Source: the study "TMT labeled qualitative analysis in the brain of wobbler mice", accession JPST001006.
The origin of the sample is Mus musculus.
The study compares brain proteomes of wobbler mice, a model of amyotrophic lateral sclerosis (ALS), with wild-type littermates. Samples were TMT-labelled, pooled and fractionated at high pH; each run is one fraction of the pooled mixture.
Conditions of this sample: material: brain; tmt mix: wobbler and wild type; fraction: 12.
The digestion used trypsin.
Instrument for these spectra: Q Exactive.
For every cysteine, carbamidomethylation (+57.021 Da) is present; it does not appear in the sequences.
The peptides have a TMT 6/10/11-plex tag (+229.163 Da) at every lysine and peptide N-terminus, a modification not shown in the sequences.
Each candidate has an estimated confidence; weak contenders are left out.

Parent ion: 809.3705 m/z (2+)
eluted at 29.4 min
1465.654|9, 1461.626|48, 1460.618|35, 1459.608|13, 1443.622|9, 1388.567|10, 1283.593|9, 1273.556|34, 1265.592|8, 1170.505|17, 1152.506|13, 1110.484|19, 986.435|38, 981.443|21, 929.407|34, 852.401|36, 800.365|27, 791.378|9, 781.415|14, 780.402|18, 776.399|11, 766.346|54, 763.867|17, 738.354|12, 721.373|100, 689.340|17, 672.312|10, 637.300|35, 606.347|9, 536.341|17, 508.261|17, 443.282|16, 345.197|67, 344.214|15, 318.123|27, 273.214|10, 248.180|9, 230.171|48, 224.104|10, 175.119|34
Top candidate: DYEEYGPSICR [99%]
Precursor mass error: -4.9 ppm | Share of listed intensity explained: 62% | Taxon: Mus musculus | Order not fixed by the main ion series: P7-S8
Assigned peaks: 175.119 (y1), 230.171 (tag ion), 318.123 (y2-NH3), 345.197 (b1), 508.261 (b2), 637.300 (b3), 672.312 (y6-NH3), 689.340 (y6), 738.354 (a4), 766.346 (b4), 800.365 (prec-H2O++), 852.401 (y7), 929.407 (b5), 981.443 (y8), 986.435 (b6), 1110.484 (y9), 1152.506 (b8-H2O), 1170.505 (b8), 1265.592 (b9-H2O), 1273.556 (y10), 1283.593 (b9), 1443.622 (b10)